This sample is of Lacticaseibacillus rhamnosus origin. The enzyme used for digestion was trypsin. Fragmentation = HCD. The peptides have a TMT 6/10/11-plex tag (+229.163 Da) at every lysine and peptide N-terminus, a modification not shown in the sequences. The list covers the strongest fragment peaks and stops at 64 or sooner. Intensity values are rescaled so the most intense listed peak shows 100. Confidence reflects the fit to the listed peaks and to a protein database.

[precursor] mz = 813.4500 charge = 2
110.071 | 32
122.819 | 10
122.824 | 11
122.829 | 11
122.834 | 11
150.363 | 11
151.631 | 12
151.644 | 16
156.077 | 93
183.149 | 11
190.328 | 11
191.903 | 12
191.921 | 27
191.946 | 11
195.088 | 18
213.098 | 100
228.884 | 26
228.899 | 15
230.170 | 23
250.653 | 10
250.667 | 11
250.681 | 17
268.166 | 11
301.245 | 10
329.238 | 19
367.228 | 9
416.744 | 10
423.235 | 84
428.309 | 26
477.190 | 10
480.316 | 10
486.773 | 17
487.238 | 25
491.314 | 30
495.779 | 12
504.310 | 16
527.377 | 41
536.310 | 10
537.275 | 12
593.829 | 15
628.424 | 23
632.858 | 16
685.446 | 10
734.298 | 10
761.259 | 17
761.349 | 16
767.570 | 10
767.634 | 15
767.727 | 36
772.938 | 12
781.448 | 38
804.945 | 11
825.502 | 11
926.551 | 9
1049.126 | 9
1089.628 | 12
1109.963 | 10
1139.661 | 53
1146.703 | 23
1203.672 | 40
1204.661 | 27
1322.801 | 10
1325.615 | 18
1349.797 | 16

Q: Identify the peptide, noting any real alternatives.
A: VVVTGM[+15.9949]GTVNPLGH
How sure: 99%

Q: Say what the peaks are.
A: 110.071 immonium H, 156.077 y1, 195.088 y2-H2O, 213.098 y2, 230.170 intact tag, 268.166 int PLG, 301.245 a1, 329.238 b1, 423.235 y4, 428.309 b2, 527.377 b3, 537.275 y5, 628.424 b4, 685.446 b5, 781.448 precursor-CH4SO++, 825.502 b7-CH4SO, 926.551 b8-CH4SO, 1089.628 b9, 1139.661 b10-CH4SO, 1203.672 b10, 1349.797 b12-CH4SO